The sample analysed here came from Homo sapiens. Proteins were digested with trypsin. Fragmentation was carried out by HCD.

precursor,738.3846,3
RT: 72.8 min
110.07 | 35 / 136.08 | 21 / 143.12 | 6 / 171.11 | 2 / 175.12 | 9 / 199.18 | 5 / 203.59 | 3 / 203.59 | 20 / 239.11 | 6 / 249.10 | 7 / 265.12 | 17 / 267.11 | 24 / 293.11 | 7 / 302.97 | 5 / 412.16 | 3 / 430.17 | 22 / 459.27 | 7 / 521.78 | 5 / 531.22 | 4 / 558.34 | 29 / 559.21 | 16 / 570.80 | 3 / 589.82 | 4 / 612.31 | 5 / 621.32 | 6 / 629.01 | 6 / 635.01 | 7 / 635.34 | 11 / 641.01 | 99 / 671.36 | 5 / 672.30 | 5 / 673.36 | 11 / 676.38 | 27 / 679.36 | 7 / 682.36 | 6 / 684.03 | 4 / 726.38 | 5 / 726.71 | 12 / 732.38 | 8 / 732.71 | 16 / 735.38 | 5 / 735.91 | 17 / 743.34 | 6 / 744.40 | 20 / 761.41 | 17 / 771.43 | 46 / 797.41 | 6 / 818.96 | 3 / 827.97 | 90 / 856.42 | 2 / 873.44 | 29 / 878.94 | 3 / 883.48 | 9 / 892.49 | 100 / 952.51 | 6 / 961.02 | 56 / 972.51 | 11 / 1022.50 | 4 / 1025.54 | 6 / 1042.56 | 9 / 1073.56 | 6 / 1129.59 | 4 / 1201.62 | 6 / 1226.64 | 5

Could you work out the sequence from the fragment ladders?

Precursor: m/z 738.3846; charge: 3+; neutral mass: 2212.132 Da.

y fragments, read from the C-terminus, starting with one water and one proton (19.018):
y1 175.12: +156.10 = R
y(n) 459.27: +284.15 = a gap consistent with Q + R
y(n) 558.34: +99.07 = V
y(n) 673.36: +115.02 = D
y(n) 744.40: +71.04 = A
y(n) 873.44: +129.04 = E
y(n) 972.51: +99.07 = V
y(n) 1073.56: +101.05 = T
y(n) 1201.62: +128.06 = Q
How far from the last y ion to MH+? 1011.52 = an unassigned stretch

b series, N-terminal end first, starting from the mass of a proton (1.007):
b2 293.11: +292.10 = a gap consistent with E + Y
b3 430.17: +137.06 = H
b4 559.21: +129.04 = E
b5 672.30: +113.09 = L/I
b6 743.34: +71.04 = A
b7 856.42: +113.08 = L/I

Between the cleavages of b 856.42 and y 1201.62, by the precursor mass: 156.11 = R

That gives [gap 292.10]HELALRQTVEADV[gap 284.15]R; these steps do not settle the rest. L = Leu or Ile.

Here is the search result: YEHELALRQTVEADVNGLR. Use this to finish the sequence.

292.10: YE, 292.106 by calculation
284.15: NGL, 284.148 by calculation
Its calculated mass is 2212.124 Da, and the precursor gives 2212.132.

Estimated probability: 99%
Fragment assignments:
m/z 110.07: immonium H
m/z 136.08: immonium Y
m/z 143.12: internal GL-CO
m/z 171.11: internal GL
m/z 175.12: y1
m/z 239.11: internal EH-CO
m/z 249.10: internal EH-H2O
m/z 265.12: a2
m/z 267.11: internal EH
m/z 293.11: b2
m/z 412.16: b3-H2O
m/z 430.17: b3
m/z 459.27: y4
m/z 531.22: a4
m/z 558.34: y5
m/z 559.21: b4
m/z 570.80: b9(2+)
m/z 612.31: b10-H2O(2+)
m/z 621.32: b10(2+)
m/z 641.01: y17(3+)
m/z 672.30: b5
m/z 673.36: y6
m/z 679.36: y12(2+)
m/z 684.03: y18(3+)
m/z 732.38: p-H2O(3+)
m/z 732.71: p-NH3(3+)
m/z 735.38: b12(2+)
m/z 735.91: y13(2+)
m/z 743.34: b6
m/z 744.40: y7
m/z 771.43: y14(2+)
m/z 818.96: y15-H2O(2+)
m/z 827.97: y15(2+)
m/z 856.42: b7
m/z 873.44: y8
m/z 883.48: y16-H2O(2+)
m/z 892.49: y16(2+)
m/z 952.51: y17-NH3(2+)
m/z 961.02: y17(2+)
m/z 972.51: y9
m/z 1025.54: y18(2+)
m/z 1073.56: y10
m/z 1201.62: y11